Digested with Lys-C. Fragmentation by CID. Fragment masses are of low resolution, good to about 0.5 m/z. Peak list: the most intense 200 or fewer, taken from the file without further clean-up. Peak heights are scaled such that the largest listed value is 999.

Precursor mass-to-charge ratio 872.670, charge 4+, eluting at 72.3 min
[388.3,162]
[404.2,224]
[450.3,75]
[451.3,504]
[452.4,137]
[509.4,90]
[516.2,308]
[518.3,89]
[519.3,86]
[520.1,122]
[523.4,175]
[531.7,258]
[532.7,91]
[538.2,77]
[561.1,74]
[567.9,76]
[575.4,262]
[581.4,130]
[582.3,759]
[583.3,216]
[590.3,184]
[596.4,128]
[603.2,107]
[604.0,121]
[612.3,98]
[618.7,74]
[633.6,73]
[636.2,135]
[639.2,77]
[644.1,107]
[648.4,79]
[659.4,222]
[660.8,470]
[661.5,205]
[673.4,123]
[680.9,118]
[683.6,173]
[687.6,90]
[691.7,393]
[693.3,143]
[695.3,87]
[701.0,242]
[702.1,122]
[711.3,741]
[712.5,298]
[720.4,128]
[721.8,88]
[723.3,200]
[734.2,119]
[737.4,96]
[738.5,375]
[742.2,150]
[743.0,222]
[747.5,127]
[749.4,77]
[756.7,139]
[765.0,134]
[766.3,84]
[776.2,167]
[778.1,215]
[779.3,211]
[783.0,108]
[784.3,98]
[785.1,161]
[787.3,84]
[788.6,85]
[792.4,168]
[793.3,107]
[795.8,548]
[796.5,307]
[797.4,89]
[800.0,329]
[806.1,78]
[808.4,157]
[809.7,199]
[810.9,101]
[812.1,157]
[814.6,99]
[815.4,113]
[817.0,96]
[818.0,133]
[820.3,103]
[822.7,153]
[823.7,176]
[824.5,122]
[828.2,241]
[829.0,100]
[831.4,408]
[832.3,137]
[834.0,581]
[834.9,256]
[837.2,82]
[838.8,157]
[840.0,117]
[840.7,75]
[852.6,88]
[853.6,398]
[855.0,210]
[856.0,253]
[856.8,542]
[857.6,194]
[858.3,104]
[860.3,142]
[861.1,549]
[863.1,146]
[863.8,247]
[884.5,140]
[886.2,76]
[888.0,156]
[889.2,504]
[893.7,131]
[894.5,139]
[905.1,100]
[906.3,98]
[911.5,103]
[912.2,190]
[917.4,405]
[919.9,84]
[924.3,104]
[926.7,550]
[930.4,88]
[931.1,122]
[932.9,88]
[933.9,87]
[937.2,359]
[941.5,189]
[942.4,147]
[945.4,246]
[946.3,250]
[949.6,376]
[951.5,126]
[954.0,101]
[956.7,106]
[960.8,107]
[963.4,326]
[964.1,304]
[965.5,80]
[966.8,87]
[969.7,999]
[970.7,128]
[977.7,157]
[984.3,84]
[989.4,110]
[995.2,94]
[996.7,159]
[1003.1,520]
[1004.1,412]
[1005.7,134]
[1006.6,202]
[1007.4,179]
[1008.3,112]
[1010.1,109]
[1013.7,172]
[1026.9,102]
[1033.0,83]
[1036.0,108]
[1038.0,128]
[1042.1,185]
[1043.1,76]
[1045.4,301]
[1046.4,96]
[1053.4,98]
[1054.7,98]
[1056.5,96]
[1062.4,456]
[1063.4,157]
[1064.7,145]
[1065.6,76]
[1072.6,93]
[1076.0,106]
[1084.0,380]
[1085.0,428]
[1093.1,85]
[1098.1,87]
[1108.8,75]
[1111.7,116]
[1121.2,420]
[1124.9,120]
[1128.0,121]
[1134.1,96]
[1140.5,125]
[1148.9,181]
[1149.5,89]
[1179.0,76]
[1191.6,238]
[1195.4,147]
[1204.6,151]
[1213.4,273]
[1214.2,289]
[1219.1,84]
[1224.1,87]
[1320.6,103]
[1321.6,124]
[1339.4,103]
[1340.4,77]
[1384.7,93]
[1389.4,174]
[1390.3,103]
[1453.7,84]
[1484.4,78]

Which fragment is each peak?
451.3 = y_1 +K[+304.2071] | 582.3 = y_2 +M | 711.3 = y_3 +E | 738.5 = y_9++ | 795.8 = y_10++ +D | 831.4 = y_11++ +A | 889.2 = y_12++ +D | 1003.1 = y_14++ +DL | 404.2 = b_1 +[+304.2071]-V | 590.3 = b_2 +W | 963.4 = b_6 | 1062.4 = b_7 +V | 1191.6 = b_8 +E | 1320.6 = b_9 +E | 856.8 = b_12++ +YDL | 949.6 = b_14++ +DA | 1121.2 = b_17++ +DDI | 1453.7 = b_22++ | 945.4 = y_13++ or b_6-H2O | 452.4 = y_1 isotope | 583.3 = y_2 isotope | 712.5 = y_3 isotope | 1063.4 = b_7 isotope

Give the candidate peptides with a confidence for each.
[+304.2071]-VWTSGQVEEYDLDADDINS[+79.9663]RVEMK[+304.2071] (almost certain)

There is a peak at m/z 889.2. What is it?
Ion: y_12++. m/z: 889.2. Corresponds to the last 12 residues (DADDINSRVEMK), charge 2+.

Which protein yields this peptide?
Aquaporin-1 (Aqp1, Q02013), residues 244 to 267.